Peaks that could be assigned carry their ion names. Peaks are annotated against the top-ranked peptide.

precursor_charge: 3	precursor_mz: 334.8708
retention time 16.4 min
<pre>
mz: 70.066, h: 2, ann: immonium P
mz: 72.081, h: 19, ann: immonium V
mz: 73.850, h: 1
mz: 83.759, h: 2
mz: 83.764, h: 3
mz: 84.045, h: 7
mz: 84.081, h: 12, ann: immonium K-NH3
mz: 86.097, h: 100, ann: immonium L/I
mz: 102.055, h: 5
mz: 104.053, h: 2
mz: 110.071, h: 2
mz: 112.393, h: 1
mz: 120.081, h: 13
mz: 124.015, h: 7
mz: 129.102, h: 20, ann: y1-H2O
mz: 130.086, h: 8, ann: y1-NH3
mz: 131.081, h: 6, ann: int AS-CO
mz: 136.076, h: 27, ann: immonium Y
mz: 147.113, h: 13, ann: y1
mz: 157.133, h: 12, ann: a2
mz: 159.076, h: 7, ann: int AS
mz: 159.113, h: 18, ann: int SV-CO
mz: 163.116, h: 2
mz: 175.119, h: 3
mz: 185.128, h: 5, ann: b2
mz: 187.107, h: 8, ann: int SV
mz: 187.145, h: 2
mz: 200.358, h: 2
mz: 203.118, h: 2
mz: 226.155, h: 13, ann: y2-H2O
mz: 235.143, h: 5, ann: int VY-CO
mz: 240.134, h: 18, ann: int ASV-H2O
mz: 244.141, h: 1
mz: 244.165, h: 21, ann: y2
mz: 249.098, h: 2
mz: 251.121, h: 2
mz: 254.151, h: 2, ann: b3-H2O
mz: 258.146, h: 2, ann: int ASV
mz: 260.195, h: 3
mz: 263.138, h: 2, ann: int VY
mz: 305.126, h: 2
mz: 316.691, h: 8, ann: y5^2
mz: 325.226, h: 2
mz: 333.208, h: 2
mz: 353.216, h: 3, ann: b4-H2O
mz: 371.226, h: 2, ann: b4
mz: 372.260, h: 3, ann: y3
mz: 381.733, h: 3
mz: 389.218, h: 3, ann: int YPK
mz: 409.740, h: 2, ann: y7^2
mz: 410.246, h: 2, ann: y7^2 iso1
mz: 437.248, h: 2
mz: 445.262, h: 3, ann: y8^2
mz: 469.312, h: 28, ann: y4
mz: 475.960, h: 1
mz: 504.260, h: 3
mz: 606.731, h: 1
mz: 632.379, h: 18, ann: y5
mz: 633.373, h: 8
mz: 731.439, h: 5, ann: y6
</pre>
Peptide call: IASVYPKPK
Estimated confidence: confident, 99%
Modifications: none | Theoretical neutral mass: 1001.5910 Da | Error: -0.4 ppm | Matched intensity: 82% | Bond coverage: 8 of 8 | Source protein: Malic enzyme (PSYICH_LOCUS2611, A0A9P0CCI7) | Protein's organism: Psylliodes chrysocephalus | Order not fixed by the main ion series: none

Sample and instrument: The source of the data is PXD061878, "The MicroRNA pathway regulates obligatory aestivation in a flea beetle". The origin of the sample is Psylliodes chrysocephalus. Experimental condition: material: whole body, adult females (pool of 4). Digestion was done with trypsin. Peptides were fragmented with HCD and the spectra were recorded on Q Exactive.